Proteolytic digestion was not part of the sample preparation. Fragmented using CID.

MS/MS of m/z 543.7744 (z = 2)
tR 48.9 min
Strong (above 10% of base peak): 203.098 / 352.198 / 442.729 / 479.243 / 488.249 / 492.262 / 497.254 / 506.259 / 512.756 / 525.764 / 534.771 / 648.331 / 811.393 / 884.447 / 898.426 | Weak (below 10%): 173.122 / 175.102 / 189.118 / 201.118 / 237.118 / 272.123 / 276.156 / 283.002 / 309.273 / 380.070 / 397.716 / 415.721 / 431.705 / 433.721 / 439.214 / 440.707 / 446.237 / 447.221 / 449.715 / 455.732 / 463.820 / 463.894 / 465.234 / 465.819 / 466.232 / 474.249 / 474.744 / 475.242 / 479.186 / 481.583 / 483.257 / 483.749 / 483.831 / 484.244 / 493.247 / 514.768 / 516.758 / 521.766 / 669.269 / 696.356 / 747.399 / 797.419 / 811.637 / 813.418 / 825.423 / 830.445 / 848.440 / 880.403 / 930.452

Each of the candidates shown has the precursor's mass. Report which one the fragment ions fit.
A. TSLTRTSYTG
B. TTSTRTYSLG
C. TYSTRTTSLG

TTSTRTYSLG, listed as B. In terms of matched b and y ions, the counts are 4 for A, 12 for B and 6 for C.

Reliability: almost certain, 99%
Assignments: 276.156 y(3) | 439.214 y(4) | 696.356 y(6) | 797.419 y(7) | 884.447 y(8) | 442.729 y(8)(2+) | 493.247 y(9)(2+) | 648.331 b(6) | 811.393 b(7) | 898.426 b(8) | 449.715 b(8)(2+) | 506.259 b(9)(2+) | 433.721 y(8)-18(2+) | 484.244 y(9)-18(2+) | 272.123 b(3)-18 | 880.403 b(8)-18 | 440.707 b(8)-18(2+) | 497.254 b(9)-18(2+) | 534.771 parent-18(2+) | 446.237 TSTR internal | 465.234 TYSL internal